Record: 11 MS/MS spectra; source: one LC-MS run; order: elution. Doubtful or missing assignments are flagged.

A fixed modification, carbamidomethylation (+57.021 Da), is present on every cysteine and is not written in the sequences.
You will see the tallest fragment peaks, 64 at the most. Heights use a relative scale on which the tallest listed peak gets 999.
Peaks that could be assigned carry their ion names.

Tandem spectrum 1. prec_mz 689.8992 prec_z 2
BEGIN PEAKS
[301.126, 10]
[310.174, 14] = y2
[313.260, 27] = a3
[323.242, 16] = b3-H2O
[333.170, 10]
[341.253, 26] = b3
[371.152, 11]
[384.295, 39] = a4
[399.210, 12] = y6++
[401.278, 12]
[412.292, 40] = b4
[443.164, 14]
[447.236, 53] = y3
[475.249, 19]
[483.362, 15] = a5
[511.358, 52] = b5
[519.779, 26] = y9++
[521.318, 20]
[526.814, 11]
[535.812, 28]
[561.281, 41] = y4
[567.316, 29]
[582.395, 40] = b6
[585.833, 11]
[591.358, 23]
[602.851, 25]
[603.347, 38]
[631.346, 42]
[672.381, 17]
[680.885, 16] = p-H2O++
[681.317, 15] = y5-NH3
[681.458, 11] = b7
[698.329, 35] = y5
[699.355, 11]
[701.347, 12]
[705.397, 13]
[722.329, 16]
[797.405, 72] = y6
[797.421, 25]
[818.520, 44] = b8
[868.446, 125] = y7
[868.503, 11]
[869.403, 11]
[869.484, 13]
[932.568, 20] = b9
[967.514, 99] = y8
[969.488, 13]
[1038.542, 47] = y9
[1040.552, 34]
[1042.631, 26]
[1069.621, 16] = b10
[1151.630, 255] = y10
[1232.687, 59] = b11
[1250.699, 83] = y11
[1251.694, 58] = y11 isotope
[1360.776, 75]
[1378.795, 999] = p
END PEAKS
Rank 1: KVLAVAVHNHYK
ID confidence: very strong

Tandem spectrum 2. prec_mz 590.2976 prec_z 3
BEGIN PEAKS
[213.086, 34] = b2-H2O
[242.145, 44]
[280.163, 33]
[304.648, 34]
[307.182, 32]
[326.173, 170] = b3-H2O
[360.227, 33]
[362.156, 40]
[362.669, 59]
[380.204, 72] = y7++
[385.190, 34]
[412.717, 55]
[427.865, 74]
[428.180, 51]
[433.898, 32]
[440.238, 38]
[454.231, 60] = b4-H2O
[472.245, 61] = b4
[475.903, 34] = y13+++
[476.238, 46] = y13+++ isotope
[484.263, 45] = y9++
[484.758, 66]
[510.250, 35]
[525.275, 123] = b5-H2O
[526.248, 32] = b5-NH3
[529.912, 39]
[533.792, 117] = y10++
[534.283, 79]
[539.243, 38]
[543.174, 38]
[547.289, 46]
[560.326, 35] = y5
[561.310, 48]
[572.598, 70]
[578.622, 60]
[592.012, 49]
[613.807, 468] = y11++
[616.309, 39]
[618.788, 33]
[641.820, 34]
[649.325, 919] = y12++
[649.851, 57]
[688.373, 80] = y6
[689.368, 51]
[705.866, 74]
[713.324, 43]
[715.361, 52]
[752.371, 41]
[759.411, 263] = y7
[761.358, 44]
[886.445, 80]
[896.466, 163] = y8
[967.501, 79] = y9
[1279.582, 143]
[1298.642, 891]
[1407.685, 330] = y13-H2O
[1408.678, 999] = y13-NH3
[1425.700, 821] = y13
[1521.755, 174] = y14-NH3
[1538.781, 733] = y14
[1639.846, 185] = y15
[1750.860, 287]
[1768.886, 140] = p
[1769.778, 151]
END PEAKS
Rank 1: ETLQACVAHAQEAGRK
ID confidence: very strong

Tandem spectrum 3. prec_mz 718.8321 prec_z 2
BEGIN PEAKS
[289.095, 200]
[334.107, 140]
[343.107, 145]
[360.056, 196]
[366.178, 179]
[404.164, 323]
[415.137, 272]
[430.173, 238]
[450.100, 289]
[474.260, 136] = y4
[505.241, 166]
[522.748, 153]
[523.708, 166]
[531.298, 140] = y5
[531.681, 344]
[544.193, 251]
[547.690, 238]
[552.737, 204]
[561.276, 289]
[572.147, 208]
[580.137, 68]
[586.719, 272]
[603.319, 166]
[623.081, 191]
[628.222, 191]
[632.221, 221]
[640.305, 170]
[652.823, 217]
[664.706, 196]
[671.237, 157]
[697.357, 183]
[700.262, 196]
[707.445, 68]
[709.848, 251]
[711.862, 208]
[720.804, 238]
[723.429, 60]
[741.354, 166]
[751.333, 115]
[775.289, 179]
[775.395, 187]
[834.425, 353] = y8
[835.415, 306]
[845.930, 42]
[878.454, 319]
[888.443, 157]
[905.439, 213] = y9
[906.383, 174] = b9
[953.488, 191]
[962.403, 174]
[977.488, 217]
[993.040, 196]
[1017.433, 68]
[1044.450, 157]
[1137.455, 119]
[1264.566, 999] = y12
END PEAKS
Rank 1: TAQCAAMTAGLEGR
ID confidence: strong

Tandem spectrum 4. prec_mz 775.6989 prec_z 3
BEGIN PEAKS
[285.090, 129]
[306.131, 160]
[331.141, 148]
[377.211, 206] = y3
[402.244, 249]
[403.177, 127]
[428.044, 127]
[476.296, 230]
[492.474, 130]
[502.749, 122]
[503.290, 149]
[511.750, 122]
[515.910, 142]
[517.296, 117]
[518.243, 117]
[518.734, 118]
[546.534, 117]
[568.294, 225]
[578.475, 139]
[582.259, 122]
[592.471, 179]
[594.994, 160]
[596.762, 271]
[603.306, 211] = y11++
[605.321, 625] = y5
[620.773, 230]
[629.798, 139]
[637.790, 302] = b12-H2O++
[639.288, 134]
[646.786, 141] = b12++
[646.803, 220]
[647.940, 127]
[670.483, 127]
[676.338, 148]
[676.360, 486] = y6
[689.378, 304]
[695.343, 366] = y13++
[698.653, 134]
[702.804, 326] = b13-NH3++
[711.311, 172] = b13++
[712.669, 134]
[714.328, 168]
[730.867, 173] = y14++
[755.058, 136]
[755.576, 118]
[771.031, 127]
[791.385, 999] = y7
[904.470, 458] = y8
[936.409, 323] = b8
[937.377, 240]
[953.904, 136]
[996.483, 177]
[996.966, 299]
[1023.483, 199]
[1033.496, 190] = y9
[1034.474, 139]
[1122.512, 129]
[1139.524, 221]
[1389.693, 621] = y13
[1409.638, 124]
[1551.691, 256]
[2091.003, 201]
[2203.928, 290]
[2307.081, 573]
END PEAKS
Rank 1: VDRTDYDAPSATELDAEVTTR
ID confidence: strong

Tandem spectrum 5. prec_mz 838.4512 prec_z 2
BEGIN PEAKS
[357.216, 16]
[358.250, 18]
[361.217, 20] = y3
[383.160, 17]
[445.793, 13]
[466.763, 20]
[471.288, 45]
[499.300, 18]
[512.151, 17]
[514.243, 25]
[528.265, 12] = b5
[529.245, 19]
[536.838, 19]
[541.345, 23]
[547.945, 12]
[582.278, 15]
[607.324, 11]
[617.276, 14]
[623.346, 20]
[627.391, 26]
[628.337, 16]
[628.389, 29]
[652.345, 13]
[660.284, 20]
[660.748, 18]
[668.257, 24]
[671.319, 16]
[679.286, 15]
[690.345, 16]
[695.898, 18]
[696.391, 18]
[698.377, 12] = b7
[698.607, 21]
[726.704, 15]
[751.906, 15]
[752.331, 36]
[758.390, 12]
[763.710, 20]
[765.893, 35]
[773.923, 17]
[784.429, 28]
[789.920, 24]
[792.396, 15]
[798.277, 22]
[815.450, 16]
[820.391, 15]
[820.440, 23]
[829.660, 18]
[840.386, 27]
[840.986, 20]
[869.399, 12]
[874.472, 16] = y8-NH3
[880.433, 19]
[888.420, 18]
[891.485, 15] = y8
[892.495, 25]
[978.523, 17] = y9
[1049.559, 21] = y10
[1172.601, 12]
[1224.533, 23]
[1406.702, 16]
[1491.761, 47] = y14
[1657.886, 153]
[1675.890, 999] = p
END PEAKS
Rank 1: ALLDDVASTSDKVSVR
ID confidence: strong

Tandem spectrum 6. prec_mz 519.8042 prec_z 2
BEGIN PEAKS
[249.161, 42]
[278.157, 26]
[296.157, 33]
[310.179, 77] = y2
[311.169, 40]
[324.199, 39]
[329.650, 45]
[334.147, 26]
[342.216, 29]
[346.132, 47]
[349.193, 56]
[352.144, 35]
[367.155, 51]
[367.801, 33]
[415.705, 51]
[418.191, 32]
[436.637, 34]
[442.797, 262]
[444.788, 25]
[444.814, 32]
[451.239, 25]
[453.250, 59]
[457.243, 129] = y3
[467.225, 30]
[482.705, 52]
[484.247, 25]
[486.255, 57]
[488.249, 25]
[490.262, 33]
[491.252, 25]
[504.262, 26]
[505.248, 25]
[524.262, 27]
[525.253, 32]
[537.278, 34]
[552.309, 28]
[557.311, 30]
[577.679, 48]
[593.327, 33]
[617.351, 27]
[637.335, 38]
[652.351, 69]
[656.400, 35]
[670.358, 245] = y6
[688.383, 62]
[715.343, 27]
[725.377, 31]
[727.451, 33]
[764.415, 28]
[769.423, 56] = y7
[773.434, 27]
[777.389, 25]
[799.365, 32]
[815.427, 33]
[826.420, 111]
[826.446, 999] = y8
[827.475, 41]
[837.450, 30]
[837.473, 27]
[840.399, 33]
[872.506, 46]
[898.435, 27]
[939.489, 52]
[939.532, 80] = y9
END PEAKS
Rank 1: VLGVGGVFYK
ID confidence: very strong

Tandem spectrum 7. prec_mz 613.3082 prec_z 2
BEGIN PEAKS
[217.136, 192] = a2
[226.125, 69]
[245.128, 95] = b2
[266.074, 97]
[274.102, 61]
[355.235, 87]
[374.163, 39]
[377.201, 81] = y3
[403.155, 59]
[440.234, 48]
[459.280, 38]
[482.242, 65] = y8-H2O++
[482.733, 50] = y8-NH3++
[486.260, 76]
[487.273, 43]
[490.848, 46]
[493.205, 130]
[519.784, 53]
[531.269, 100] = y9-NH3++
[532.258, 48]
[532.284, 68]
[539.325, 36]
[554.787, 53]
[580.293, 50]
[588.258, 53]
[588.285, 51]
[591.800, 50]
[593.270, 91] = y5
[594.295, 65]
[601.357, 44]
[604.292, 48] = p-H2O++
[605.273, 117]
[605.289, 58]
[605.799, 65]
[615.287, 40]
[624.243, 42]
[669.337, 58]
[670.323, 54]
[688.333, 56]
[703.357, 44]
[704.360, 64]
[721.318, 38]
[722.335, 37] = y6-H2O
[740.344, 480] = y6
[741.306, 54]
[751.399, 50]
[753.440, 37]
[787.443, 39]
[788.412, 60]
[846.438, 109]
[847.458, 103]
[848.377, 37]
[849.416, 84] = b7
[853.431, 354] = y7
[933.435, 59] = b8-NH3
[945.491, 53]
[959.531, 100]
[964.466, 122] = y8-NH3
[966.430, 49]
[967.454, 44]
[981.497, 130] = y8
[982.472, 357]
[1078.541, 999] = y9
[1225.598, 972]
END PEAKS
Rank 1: FPQLFTDTEK
ID confidence: very strong

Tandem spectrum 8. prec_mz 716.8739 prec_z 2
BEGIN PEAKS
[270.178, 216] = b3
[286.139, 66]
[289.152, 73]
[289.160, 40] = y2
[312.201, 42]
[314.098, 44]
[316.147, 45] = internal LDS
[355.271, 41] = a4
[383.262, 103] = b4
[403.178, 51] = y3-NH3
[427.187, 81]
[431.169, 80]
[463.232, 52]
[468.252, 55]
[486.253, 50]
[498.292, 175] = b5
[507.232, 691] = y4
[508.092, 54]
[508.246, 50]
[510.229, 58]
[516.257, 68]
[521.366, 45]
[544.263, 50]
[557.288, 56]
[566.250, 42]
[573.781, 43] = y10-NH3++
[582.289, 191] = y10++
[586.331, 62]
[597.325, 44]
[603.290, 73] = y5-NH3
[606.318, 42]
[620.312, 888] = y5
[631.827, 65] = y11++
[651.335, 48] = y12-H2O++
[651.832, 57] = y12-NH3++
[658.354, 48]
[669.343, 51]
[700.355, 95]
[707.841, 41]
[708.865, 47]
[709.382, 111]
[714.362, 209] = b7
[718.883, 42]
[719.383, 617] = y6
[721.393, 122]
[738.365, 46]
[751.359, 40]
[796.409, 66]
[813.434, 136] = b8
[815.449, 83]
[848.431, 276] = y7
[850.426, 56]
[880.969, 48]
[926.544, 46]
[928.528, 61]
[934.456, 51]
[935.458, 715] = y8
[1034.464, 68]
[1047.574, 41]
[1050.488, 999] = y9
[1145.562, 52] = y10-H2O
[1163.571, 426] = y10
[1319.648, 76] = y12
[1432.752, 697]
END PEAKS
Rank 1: LGVLDSEVISMNR
ID confidence: very strong

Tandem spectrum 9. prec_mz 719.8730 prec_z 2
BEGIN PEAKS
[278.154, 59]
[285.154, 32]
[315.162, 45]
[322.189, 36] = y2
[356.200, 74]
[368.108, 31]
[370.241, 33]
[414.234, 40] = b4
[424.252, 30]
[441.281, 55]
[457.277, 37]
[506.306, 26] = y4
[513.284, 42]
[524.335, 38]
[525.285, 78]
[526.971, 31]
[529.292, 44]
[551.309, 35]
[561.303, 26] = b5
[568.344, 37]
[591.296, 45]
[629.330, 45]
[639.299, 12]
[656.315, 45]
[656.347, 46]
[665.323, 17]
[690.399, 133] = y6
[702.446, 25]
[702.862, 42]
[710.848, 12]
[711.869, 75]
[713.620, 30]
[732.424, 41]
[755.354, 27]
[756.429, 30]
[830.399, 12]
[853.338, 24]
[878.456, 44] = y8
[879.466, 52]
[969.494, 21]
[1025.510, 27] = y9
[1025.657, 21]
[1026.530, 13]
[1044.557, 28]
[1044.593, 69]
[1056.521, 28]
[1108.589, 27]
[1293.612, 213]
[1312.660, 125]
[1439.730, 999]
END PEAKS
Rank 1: VSNLFGMSPLAFR
ID confidence: strong

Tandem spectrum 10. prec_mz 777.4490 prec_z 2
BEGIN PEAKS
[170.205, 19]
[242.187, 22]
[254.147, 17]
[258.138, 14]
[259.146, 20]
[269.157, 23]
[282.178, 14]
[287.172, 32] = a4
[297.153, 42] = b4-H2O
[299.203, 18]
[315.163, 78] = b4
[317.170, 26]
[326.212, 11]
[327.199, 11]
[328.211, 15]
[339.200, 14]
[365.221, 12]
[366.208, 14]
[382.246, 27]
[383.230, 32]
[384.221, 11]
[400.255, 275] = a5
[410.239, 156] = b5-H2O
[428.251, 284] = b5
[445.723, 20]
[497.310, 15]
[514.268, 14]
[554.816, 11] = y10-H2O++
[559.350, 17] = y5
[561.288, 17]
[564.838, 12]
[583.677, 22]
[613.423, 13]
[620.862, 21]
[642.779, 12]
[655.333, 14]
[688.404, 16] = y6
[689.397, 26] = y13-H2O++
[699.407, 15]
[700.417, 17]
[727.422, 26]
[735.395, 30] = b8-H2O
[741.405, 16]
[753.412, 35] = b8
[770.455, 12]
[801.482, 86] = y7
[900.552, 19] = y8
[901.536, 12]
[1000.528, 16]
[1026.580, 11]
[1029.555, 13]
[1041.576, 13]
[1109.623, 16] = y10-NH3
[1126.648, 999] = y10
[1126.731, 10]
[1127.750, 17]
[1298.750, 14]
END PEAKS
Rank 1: TGVGIPEVLEAIVTR
ID confidence: strong

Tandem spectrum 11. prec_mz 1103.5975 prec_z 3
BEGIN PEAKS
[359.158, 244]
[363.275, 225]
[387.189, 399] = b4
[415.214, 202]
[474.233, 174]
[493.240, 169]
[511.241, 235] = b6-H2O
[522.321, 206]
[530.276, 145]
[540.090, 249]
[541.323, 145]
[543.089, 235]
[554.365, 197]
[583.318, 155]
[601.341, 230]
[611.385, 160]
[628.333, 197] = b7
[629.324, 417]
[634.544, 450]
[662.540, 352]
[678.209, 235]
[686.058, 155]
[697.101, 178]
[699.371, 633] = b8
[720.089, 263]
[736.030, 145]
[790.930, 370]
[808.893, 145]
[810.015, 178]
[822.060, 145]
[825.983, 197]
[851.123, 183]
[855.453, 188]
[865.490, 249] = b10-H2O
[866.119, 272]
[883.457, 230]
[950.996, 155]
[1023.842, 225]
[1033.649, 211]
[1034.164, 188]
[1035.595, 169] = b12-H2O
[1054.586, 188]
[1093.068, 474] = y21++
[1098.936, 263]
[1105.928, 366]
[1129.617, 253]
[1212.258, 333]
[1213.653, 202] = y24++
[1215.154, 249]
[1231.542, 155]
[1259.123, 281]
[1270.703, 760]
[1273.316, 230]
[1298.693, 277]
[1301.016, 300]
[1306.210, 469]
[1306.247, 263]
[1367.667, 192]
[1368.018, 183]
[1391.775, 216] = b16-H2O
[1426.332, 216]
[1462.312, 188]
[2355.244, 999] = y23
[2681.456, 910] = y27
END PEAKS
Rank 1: TVADAAVAALAVATLAEAAGTSRPFGPELLGLER
ID confidence: weak

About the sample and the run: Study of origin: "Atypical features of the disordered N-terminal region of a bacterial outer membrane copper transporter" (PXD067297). The origin of the sample is Caulobacter vibrioides NA1000. Sample details: strain: NA1000; medium: PYE. Protein cleavage by trypsin. The instrument was timsTOF Pro.